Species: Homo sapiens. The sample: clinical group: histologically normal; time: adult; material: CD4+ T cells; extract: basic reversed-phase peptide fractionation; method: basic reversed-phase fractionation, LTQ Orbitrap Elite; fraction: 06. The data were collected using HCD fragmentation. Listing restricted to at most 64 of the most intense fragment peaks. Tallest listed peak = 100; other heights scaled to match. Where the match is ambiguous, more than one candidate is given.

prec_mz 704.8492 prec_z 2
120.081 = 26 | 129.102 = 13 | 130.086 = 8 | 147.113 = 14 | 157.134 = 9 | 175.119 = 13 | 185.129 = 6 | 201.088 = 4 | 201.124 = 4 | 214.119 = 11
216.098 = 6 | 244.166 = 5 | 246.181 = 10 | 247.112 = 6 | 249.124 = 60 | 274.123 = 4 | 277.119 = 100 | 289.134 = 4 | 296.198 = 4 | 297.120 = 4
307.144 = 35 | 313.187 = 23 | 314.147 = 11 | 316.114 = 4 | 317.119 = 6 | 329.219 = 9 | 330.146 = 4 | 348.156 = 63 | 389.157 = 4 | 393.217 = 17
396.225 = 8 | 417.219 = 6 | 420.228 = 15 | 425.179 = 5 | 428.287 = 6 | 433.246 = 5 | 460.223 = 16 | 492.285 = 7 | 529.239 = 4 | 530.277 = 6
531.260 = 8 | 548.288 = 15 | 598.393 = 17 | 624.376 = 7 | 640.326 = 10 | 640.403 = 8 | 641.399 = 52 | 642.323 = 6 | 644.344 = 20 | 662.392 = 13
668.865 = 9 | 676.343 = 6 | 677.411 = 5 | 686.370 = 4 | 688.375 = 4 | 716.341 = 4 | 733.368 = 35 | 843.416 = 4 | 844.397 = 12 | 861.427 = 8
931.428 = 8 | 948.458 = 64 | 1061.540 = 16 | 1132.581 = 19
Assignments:
m/z 147.113: y1+ +K
m/z 307.144: y2+ +C[+57.0215]
m/z 420.228: y3+ +L
m/z 548.288: y4+ +Q
m/z 733.368: y6+ +GQ
m/z 948.458: y8+ +SQ
m/z 1061.540: y9+ +L
m/z 1132.581: y10+ +A
m/z 277.119: b2+ +FE
m/z 348.156: b3+ +A
m/z 129.102: y1-H2O+
m/z 130.086: y1-NH3+
m/z 289.134: y2-H2O+
m/z 530.277: y4-H2O+
m/z 531.260: y4-NH3+
m/z 716.341: y6-NH3+
m/z 931.428: y8-NH3+
m/z 330.146: b3-H2O+
m/z 249.124: a2+
m/z 157.134: int AL-CO
m/z 185.129: int AL
m/z 201.088: int EA
m/z 201.124: int LS
m/z 216.098: int SQ
m/z 274.123: int LC[+57.0215]
m/z 314.147: int QGQ
m/z 120.081: Imm-F
Proposed sequence: FEALSQGQQLC[+57.0215]K
Estimated confidence: confident, 99%
Precursor error: +1.6 ppm
Bond coverage: 8 of 11
Organism: Homo sapiens